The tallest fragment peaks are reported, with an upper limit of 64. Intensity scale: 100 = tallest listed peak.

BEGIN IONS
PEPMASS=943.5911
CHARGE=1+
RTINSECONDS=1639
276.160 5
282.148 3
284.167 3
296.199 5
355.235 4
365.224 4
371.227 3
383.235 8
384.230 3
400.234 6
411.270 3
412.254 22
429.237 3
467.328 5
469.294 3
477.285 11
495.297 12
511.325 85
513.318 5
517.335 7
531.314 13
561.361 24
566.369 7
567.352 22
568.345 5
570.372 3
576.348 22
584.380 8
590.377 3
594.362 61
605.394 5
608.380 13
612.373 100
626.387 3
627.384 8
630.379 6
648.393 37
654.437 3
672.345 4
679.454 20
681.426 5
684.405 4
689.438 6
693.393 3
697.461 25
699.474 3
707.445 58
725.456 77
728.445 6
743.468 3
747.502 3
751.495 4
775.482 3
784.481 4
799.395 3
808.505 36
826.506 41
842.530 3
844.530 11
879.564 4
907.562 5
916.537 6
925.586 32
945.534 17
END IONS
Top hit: VPVSKTITV
Match probability: 99%
Modifications: none; Explained intensity: 61%; Bond coverage: 6 of 8; Protein's organism: Homo sapiens; Measured neutral mass: 942.584 Da; Order not fixed by the main ion series: V1-V3
Annotation:
ion	m/z
b6	612.373
b5	511.325
b7	725.456
b6-H2O	594.362
b7-H2O	707.445
b8	826.506
y6	648.393
a7	697.461
y5	561.361
int. PVSK	412.254
b4	383.235
a6	584.380
y6-H2O	630.379
b3	296.199
b4-H2O	365.224
a4	355.235
int. PVSKTI	626.387

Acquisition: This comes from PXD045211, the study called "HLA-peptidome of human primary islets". Organism of origin: Homo sapiens. Experimental condition: material: pancreatic islets; clinical group: non-diabetic donor; treatment: none (untreated); extract: HLA class I-bound peptides (W6/32 immunoprecipitation). The samples were not digested with a protease. Instrument of acquisition: timsTOF SCP.